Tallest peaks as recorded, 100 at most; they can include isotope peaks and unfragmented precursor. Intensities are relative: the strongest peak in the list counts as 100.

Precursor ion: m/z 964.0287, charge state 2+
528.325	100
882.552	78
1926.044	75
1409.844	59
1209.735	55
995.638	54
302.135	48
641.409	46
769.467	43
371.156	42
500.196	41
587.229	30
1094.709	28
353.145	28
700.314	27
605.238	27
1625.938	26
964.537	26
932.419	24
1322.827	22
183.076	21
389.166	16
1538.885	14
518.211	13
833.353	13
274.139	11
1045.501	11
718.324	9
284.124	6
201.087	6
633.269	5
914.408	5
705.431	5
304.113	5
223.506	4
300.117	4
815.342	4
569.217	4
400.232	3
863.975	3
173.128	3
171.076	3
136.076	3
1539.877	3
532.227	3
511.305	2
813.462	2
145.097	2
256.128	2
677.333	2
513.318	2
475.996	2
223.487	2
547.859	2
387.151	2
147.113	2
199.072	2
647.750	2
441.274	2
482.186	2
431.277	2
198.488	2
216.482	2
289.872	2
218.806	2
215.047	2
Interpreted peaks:
- y1, 147.113
- b2-H2O, 183.076
- b2, 201.087
- a3, 274.139
- b3-H2O, 284.124
- b3, 302.135
- int. SES, 304.113
- b4-H2O, 371.156
- b4, 389.166
- y3, 431.277
- int. LDVI, 441.274
- b5-H2O, 500.196
- y4-NH3, 511.305
- b5, 518.211
- y4, 528.325
- y9++, 547.859
- b6-H2O, 587.229
- b6, 605.238
- y5, 641.409
- b7-H2O, 700.314
- y12++, 705.431
- b7, 718.324
- y6, 769.467
- y14++, 813.462
- b8-H2O, 815.342
- b8, 833.353
- y15++, 863.975
- y7, 882.552
- b9-H2O, 914.408
- b9, 932.419
- y8, 995.638
- b10, 1045.501
- y9, 1094.709
- y10, 1209.735
- y11, 1322.827
- y12, 1409.844
- y13, 1538.885
- y13 13C, 1539.877
- y14, 1625.938
Interpretation: [Acetyl]-SATSESLDVILQLPQRK
Match probability: 0.99
PTMs: acetylation on the N-terminus
Chemical formula: C83H143N23O29
Monoisotopic mass: 1926.0422 Da
Error: +0.3 ppm
Explained intensity: 83%
Bond coverage: 14 of 16
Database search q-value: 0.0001
Precursor neutral mass: 1926.043 Da
Order not fixed by the main ion series: S1-A2, Q15-R16

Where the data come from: The sample material stems from Nitrososphaera viennensis EN76. Experimental condition: strain: EN76; material: cells; treatment: copper limitation (TETA chelator); time: 13 days; extract: TRIzol protein extract. Enzyme: trypsin. Instrument | Q Exactive Plus. Multiply charged fragments may be listed at their singly charged m/z, since the data were charge-deconvoluted.